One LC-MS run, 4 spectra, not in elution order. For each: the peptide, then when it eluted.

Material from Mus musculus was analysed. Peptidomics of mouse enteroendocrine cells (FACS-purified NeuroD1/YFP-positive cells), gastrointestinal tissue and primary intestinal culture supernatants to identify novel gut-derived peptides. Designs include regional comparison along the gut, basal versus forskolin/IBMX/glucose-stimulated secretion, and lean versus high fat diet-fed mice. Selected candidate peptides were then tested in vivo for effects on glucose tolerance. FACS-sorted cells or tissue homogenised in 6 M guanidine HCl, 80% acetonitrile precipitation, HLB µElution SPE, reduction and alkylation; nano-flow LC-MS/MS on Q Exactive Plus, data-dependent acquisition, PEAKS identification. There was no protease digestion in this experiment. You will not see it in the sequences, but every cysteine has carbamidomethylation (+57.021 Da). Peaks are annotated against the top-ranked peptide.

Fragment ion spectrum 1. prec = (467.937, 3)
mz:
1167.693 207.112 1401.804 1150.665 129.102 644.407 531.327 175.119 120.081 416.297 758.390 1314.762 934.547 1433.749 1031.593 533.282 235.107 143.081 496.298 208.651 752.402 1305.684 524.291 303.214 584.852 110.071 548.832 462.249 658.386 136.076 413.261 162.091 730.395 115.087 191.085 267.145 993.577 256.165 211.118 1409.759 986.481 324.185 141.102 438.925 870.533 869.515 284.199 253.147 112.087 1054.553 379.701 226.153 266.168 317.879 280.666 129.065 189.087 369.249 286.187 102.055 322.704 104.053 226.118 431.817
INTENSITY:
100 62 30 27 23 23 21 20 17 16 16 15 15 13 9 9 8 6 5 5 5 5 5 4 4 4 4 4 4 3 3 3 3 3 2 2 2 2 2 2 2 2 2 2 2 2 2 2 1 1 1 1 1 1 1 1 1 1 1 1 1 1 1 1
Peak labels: y1 +R 175.12; y2 +K 303.21; y3 +L 416.30; y3++ 208.65; y4 +D 531.33; y4++ 266.17; y5 +L 644.41; y5++ 322.70; y7 +PQ 869.52; y9++ +RA 548.83; y10 +A 1167.69; y11 +F 1314.76; y11+++ 438.93; b2 +SF 235.11; b4 +AR 462.25; b5 +A 533.28; b5++ 267.15; b7 +PQ 758.39; b7++ 379.70; y2-NH3 286.19; y10-NH3 1150.67; a2 207.11; a7 730.40; internal PQ 226.12; imm R-NH3 112.09; imm F 120.08
Suggested sequence: SFARAPQLDLKR, secure
Retention time: 53.0 min

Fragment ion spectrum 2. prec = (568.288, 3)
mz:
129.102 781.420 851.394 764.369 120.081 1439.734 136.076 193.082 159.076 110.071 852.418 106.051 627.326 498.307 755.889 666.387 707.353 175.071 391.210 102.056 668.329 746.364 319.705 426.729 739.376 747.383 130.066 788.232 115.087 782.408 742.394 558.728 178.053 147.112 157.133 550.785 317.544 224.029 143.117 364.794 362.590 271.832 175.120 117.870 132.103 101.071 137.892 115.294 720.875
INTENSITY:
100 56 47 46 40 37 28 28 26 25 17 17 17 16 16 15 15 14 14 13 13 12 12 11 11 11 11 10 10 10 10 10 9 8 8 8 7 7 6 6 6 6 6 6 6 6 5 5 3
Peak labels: y1 +S 106.05; y2 +S 193.08; y6 707.35; y7 +G 764.37; y8 +S 851.39; b4 498.31; b6 +PA 666.39; b7 +D 781.42; b7++ 391.21; b8++ +A 426.73; b12++ 627.33; b13 +W 1439.73; b14++ +A 755.89; y2-H2O 175.07; y7-H2O 746.36; b14-NH3++ 747.38; internal AS 159.08
Suggested sequence: LLRDPADASGTRWASS, secure
Retention time: 59.0 min

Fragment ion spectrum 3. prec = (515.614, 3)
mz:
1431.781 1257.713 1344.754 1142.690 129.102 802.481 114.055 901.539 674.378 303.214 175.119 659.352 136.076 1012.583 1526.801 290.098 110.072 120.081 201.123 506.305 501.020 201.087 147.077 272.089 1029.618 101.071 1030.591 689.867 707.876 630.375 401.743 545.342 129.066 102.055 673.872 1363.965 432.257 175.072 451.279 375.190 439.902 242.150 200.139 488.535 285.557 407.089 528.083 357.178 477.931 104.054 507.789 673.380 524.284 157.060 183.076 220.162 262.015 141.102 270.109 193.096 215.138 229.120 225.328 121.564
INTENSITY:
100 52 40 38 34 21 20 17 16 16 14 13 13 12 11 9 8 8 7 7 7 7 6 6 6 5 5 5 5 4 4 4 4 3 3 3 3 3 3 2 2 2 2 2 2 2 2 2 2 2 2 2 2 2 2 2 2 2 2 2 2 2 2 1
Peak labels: y1 +R 175.12; y2 +K 303.21; y3 +E 432.26; y4 +L 545.34; y5 +E 674.38; y6 +K 802.48; y6++ 401.74; y7 +V 901.54; y7++ 451.28; y8 +Q 1029.62; y9 +I 1142.69; y10 +D 1257.71; y11 +S 1344.75; y12 +S 1431.78; y12+++ 477.93; b1 +[+42.0106]-A 114.06; b2 +S 201.09; y8-NH3 1012.58; y8-H2O++ 506.31; y12-NH3++ 707.88; b2-H2O 183.08; b3-H2O 270.11; internal SS-CO 147.08; internal SS-H2O 157.06; internal SS 175.07; internal DI-CO 201.12; internal DI 229.12; internal IQ 242.15; internal SSD-H2O 272.09; internal SSD 290.10; internal DIQ 357.18; imm Q 101.07; imm E 102.06
Suggested sequence: [+42.0106]-ASSDIQVKELEKR, secure
Retention time: 55.9 min

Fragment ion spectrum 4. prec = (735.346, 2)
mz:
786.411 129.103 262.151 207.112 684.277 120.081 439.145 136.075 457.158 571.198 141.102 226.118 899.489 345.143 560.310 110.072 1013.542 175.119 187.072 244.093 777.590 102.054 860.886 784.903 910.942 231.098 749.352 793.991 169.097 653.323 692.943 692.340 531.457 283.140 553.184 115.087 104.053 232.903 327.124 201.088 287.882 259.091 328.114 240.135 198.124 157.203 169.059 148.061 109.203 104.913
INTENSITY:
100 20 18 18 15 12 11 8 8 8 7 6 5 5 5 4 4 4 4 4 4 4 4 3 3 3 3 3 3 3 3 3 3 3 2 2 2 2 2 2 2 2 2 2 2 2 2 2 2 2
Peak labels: y1 +R 175.12; y5 560.31; y7 +PE 786.41; y8 +I 899.49; y9 +N 1013.54; b3 +[-17.0265]-QDT 328.11; b4 +E 457.16; b5 +N 571.20; b6 +I 684.28; b4-H2O 439.15; b5-H2O 553.18; internal TE 231.10; internal EN 244.09; internal TEN 345.14; imm E 102.05
Suggested sequence: [-17.0265]-QDTENIPENSLAR, secure
Retention time: 67.0 min